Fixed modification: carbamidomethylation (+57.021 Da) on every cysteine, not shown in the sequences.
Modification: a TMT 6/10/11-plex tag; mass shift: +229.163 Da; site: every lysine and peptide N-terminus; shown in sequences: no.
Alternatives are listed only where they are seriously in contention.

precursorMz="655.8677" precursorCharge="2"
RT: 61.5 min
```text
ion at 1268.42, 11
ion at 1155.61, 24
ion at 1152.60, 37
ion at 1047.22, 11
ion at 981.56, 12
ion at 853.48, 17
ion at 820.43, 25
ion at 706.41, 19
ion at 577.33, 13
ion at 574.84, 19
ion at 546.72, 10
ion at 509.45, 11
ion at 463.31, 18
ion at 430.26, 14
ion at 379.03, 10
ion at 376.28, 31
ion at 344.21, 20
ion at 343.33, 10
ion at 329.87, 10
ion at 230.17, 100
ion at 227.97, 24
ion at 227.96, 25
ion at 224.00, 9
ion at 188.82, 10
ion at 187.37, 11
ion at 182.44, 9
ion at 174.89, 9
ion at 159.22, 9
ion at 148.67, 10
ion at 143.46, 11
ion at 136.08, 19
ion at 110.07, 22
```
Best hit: NNFGWSK
Conf.: 0.99
Lower-ranked matches: n/a
PTMs: only the fixed ones | Elemental formula: C55[13C]8H93N13[15N]2O15 | Intensity explained: 39% | Bond coverage: 5 of 6 | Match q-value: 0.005 | Source protein: peptidylprolyl isomerase (Moca-cyp, Q8IGV4) | Precursor neutral mass: 1309.721 Da | Order taken from the database: G4-W5
Peak assignments: 230.17 is cleaved tag, 376.28 is y1, 344.21 is b1, 706.41 is y4, 463.31 is y2, 853.48 is y5, 430.26 is a2, 577.33 is a3

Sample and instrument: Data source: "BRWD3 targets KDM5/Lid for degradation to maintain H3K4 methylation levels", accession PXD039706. This sample is of Drosophila melanogaster origin. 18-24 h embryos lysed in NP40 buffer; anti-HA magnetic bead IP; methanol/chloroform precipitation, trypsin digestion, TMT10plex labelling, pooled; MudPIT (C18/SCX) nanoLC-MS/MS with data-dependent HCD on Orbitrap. Recorded for this sample: material: embryos; time: 18-24 h after egg laying; extract: anti-HA immunoprecipitation; mixed conditions: BRWD3-HA IP and Oregon-R control IP, 3 replicates each. The enzyme used for digestion was trypsin. Mass spectrometer Orbitrap Fusion, fragmentation HCD.